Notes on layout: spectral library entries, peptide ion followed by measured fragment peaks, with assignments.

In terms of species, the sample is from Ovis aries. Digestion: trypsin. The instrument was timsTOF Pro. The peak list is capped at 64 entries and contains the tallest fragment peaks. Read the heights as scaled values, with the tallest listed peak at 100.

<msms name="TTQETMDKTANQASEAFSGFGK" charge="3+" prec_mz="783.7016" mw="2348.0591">
<mz>258.109 416.178 460.204 465.228 495.258 500.740 518.735 536.837 537.249 556.734 564.778 564.852 565.749 602.768 608.788 611.263 620.290 620.426 620.782 625.277 634.248 635.767 642.322 643.336 652.753 654.009 658.284 661.290 666.308 666.805 667.290 675.303 687.804 693.311 704.665 710.321 710.822 710.996 713.360 716.329 716.992 752.336 765.810 777.693 785.333 801.847 843.424 857.858 894.906 929.438 937.444 945.432 991.934 1000.481 1000.954 1001.480 1009.960 1010.463 1013.454 1020.447 1065.997 1073.980 1074.490 1075.980</mz>
<intensity>14.10 22.09 52.00 20.57 57.71 27.42 29.15 15.43 15.81 16.76 14.66 16.58 21.72 22.09 14.66 30.86 24.95 24.57 20.39 14.86 16.96 26.29 59.42 20.95 20.57 17.14 17.91 44.38 28.96 40.77 21.90 39.99 15.05 18.66 27.25 17.33 19.81 50.68 93.31 68.36 59.42 20.39 18.29 54.69 14.66 14.86 29.32 15.81 15.43 100.00 15.62 53.32 14.48 41.72 14.86 70.12 59.62 83.79 16.00 14.48 28.96 38.09 56.40 19.24</intensity>
<ann>"int QE" "int QASE" "b4" "y9++" "y5" "y10++" "b9++" "" "" "" "y11++" "" "" "b11-NH3++" "" "b11++" "" "" "" "" "" "" "y6" "" "" "" "" "" "b12-H2O++" "b12-H2O++ 13C" "" "b12++" "" "" "" "" "b13++" "" "y7" "y20+++" "" "" "" "precursor-H2O+++" "" "" "" "" "y17++" "y9" "" "y18++" "" "y10" "y19-H2O++" "" "y19++" "y19++ 13C" "" "" "" "y20++" "y20++ 13C" ""</ann>
</msms>
Reliability: fairly high

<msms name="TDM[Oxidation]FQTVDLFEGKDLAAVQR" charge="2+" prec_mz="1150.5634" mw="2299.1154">
<mz>244.167 309.501 402.248 447.189 474.294 511.185 561.310 594.216 604.205 639.243 657.399 657.427 658.450 669.336 714.361 723.284 766.863 823.358 839.365 885.680 900.489 908.485 937.367 938.987 941.924 943.894 957.543 960.504 977.993 1025.053 1043.021 1044.043 1058.578 1067.481 1086.586 1088.054 1100.057 1105.554 1106.564 1108.548 1109.246 1110.565 1118.563 1119.079 1125.555 1129.038 1141.555 1142.554 1143.544 1152.674 1153.237 1153.763 1154.124 1154.534 1156.496 1157.476 1159.233 1216.415 1233.650 1235.657 1252.591 1346.742 1348.742 1451.750</mz>
<intensity>21.11 15.63 14.06 4.30 16.80 12.89 14.85 17.19 14.06 31.25 19.15 18.36 17.19 8.99 8.20 8.60 26.56 14.45 8.60 8.60 8.99 30.08 12.89 9.77 4.30 8.99 17.58 25.00 9.77 13.28 17.97 4.69 26.17 16.02 24.61 11.73 16.02 8.99 14.85 17.97 16.02 12.50 87.12 100.00 15.63 7.81 10.16 26.56 32.82 8.20 27.35 10.16 8.99 5.08 4.69 8.99 13.28 24.22 18.36 16.02 14.06 25.39 8.99 19.15</intensity>
<ann>"" "" "y3" "b4-CH4SO" "" "b4" "" "" "" "b5" "y6" "" "" "" "" "" "" "" "b7" "" "" "" "b8-NH3" "" "" "" "y9" "y17-NH3++" "" "" "" "" "" "b9" "y10" "" "y19++" "" "" "" "" "" "precursor-CH4SO++" "" "" "" "precursor-H2O++" "" "" "" "" "" "" "" "" "" "" "" "y11" "" "" "y12" "" ""</ann>
</msms>
Reliability: high

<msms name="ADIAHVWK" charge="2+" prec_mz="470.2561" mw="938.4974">
<mz>192.107 209.142 229.146 237.135 262.165 270.065 274.073 274.117 279.108 280.176 288.171 300.153 304.173 308.171 313.138 320.686 333.192 341.144 377.720 389.716 394.258 395.184 398.173 421.270 422.057 425.239 426.246 432.263 434.618 434.736 437.219 450.627 459.170 462.257 463.247 465.205 467.260 480.265 484.342 491.250 494.259 508.249 509.694 536.280 569.326 579.331 580.323 584.341 590.302 607.320 640.356 641.136 649.391 656.244 663.374 701.343 706.337 722.368 745.337 753.445 763.427 863.147 868.481 869.470</mz>
<intensity>16.30 20.37 23.51 19.12 16.93 7.21 29.47 9.09 29.15 15.36 10.97 14.73 20.07 100.00 7.53 6.59 46.70 8.78 32.30 24.45 13.48 12.23 18.49 11.91 8.47 7.53 7.53 46.07 7.53 7.84 10.66 7.84 8.47 34.79 10.35 15.36 10.03 10.35 7.53 15.36 45.14 10.97 7.21 55.81 26.64 50.49 15.05 10.03 13.79 52.69 66.75 7.84 14.11 15.36 15.36 7.53 6.90 13.79 15.05 26.03 8.47 7.21 16.61 21.95</intensity>
<ann>"" "" "" "" "" "" "" "" "" "" "" "b3" "" "int AHV" "" "y5++" "y2" "" "" "" "" "" "" "" "" "" "" "y3" "" "y7++" "" "" "" "" "" "" "" "" "" "" "" "b5" "" "" "y4" "" "" "" "" "b6" "y5" "" "" "" "" "" "" "" "" "y6" "" "" "y7" ""</ann>
</msms>
Reliability: high

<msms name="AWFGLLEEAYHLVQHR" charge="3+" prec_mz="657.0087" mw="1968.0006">
<mz>175.635 229.053 253.193 258.126 306.159 312.180 317.115 319.183 327.152 372.174 431.263 434.135 434.220 455.199 462.213 476.762 490.217 503.607 505.185 512.282 513.296 539.301 542.283 558.270 567.805 576.804 577.293 594.331 599.840 615.788 632.315 632.807 635.308 641.322 641.830 652.386 661.380 688.851 689.346 689.359 697.870 754.911 761.413 767.873 782.915 783.429 784.421 789.449 826.954 847.445 856.450 879.673 908.532 941.847 949.980 952.503 953.510 1023.549 1025.584 1042.491 1281.638 1282.646 1298.657 1400.718</mz>
<intensity>19.34 23.43 16.35 16.88 24.24 17.43 14.44 16.35 12.53 11.44 30.24 12.80 15.53 18.26 18.52 23.69 10.62 15.53 11.98 14.44 13.62 31.60 15.25 16.35 17.98 77.89 23.43 11.44 14.17 12.53 10.90 12.80 14.44 18.52 31.86 99.16 11.98 12.80 26.42 33.51 49.29 17.98 17.43 11.17 44.12 19.62 16.35 66.75 11.44 14.98 100.00 13.08 11.98 12.26 17.43 24.52 24.52 28.59 14.44 11.98 10.90 11.98 26.15 13.62</intensity>
<ann>"" "" "" "b2" "" "y2" "" "" "" "int LEE" "int FGLL" "" "a4" "" "b4" "y7++" "" "" "" "y8++" "" "y4" "" "" "y9-H2O++" "y9++" "" "" "" "" "y10-H2O++" "y10-NH3++" "" "y10++" "" "y5" "" "y11-H2O++" "y11-NH3++" "" "y11++" "" "" "" "y13++" "" "" "y6" "" "y14-H2O++" "y14++" "" "" "" "" "y7" "y7 13C" "y8" "" "" "y10" "y10 13C" "" ""</ann>
</msms>
Reliability: high

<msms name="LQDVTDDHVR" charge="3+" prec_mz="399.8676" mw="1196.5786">
<mz>179.553 227.177 274.188 281.639 293.266 299.145 321.154 332.107 343.161 351.220 353.196 357.172 371.674 372.002 372.181 372.688 394.224 395.178 411.246 411.274 412.207 416.335 421.234 427.191 443.299 444.067 452.163 452.216 453.218 469.170 479.228 485.258 490.259 495.219 503.225 510.255 515.287 525.244 526.271 529.791 534.251 540.276 541.233 543.273 546.224 588.289 606.273 615.000 624.304 641.301 643.293 650.313 661.389 671.367 690.281 697.395 698.318 724.346 724.392 726.310 742.346 794.286 841.428 853.382</mz>
<intensity>5.15 6.66 17.66 5.85 5.45 5.45 7.97 7.97 8.17 7.57 5.35 9.59 19.98 5.85 10.60 4.84 13.01 4.54 66.50 6.46 7.26 8.37 5.04 10.19 5.65 9.89 5.04 4.64 11.30 12.92 5.95 6.46 9.28 6.46 7.37 5.25 5.04 7.46 25.44 4.54 15.04 5.04 5.15 5.75 4.44 7.46 4.84 7.17 9.18 57.62 4.94 5.85 5.25 9.18 7.67 5.65 9.28 9.59 4.64 10.60 100.00 5.35 8.58 5.55</intensity>
<ann>"" "" "y2" "" "" "" "y5++" "int TDD" "int QDV" "" "" "b3" "y6++" "" "" "" "y3-NH3" "" "y3" "" "y7-H2O++" "" "" "" "" "" "" "" "" "int TDDH" "" "" "" "" "" "" "" "" "y4" "" "y9-NH3++" "b5-NH3" "" "" "" "" "" "" "" "y5" "" "" "" "" "" "" "" "y6-H2O" "" "" "y6" "" "y7" ""</ann>
</msms>
Reliability: high